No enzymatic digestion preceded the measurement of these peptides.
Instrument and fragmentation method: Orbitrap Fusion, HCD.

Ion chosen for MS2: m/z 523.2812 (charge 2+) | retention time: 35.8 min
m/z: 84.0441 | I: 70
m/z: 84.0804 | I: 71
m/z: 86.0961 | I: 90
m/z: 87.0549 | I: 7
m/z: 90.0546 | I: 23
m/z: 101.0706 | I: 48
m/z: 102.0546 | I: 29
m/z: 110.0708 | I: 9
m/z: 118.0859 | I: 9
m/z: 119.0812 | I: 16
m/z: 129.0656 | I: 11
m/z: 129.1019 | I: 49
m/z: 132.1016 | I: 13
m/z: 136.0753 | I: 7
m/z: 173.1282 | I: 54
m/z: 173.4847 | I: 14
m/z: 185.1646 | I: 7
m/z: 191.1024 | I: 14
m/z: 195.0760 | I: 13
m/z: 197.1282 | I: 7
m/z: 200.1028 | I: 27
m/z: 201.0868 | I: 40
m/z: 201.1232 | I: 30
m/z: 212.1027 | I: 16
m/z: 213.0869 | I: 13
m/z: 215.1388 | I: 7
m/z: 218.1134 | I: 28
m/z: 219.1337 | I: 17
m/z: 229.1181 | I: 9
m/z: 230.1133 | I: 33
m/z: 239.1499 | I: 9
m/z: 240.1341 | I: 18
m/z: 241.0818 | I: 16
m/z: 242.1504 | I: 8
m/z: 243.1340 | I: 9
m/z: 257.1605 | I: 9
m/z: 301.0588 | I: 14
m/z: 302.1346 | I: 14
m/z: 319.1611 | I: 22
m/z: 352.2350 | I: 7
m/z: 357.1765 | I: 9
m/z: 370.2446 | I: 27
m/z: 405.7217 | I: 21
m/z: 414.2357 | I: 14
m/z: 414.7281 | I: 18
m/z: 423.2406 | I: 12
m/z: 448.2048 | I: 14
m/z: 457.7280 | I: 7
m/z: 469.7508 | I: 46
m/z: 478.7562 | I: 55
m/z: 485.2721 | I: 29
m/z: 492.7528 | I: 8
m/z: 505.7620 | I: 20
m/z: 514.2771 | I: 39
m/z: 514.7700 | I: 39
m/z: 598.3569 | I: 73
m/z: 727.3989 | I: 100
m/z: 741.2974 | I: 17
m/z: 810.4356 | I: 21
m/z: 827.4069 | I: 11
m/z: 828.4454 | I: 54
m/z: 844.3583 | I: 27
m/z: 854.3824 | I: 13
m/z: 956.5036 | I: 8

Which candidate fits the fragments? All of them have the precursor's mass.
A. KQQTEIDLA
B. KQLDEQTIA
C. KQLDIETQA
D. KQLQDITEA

Best fit: C
b and y ions matched: 4 for A, 6 for B, 13 for C and 6 for D.

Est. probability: 99%
Fragment ions:
b6+	727.3989
imm(L/I)	86.0961
b5+	598.3569
imm(K-NH3)	84.0804
imm(E-H2O)	84.0441
b8++	478.7562
b7+	828.4454
imm(Q)	101.0706
b8-H2O++	469.7508
y2-NH3+	201.0868
p-H2O++	514.2771
p-NH3++	514.7700
internal-TQ	230.1133
internal-LD-CO	201.1232
b4+	485.2721
imm(E)	102.0546
y2+	218.1134
b3+	370.2446
y2-H2O+	200.1028
y1+	90.0546
y3+	319.1611
b7-H2O++	405.7217
b7-H2O+	810.4356
b2-NH3+	240.1341
b7++	414.7281
internal-TQ-H2O	212.1027
y3-NH3+	302.1346
y4+	448.2048
internal-LD	229.1181
b2+	257.1605
internal-QLD	357.1765
b2-H2O+	239.1499
internal-IE	243.1340
internal-QL	242.1504
b8+	956.5036
internal-IE-CO	215.1388
b3-H2O+	352.2350